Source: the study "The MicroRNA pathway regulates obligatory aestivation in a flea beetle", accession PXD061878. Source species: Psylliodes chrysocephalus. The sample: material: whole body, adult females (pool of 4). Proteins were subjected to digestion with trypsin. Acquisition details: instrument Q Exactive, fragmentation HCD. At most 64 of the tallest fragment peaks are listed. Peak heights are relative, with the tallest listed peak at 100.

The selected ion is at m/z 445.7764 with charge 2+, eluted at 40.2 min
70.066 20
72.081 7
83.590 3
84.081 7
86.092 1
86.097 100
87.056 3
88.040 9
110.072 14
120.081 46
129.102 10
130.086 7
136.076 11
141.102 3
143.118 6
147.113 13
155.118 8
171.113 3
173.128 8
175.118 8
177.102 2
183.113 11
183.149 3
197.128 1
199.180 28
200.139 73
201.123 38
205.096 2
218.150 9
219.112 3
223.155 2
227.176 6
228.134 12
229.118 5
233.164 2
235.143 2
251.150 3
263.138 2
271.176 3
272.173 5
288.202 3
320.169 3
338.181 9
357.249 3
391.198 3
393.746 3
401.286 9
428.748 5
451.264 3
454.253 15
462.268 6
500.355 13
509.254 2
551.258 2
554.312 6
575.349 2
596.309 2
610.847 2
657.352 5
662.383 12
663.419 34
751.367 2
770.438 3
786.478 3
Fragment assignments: imm(V) (72.081) | imm(L/I) (86.097) | a(1) (87.056) | imm(Y) (136.076) | y(1) (175.118) | int LI-28 (199.180) | a(2) (200.139) | int LI (227.176) | b(2) (228.134) | int YV-28 (235.143) | int YV (263.138) | y(2)-17 (271.176) | y(2) (288.202) | b(3) (391.198) | y(3) (401.286) | y(4) (500.355) | y(5) (663.419)
Putative IDs:
1. NIYVLIR, probability 95%
Modified residues: none
Elemental formula: C42H71N11O10
Explained intensity: 49%
Bond coverage: 5 of 6
Neutral mass: 889.538 Da
Residues the ladder does not order: N1-I2